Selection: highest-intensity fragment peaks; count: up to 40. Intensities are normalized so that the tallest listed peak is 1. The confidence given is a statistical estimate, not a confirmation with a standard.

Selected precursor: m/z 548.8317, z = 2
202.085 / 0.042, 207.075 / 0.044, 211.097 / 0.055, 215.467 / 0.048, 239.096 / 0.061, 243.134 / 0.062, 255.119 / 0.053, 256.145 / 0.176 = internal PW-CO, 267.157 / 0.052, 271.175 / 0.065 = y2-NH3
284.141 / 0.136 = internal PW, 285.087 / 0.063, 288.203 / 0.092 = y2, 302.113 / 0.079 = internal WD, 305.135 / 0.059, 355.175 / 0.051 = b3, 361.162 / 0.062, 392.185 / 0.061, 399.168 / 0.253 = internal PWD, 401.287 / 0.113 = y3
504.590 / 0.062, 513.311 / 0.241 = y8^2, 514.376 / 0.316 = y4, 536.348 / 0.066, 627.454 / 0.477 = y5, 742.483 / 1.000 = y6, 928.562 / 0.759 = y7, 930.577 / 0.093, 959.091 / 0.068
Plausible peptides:
- APWDLLILR [very high, 99%]
Mass error: +4.4 ppm | Intensity explained: 80% | Backbone bonds with an ion: 7 of 8 | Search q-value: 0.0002 | From protein: Tyrosine--tRNA ligase (LOC113510711, A0A6J1WGR6) | Position in protein: 82-90

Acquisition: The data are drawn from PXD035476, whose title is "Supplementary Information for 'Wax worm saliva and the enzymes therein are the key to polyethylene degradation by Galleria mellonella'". Origin (species): Galleria mellonella. The sample: material: saliva; time: larva; medium: beeswax. The peptides result from digestion with trypsin. Instrument of acquisition: Q Exactive HF.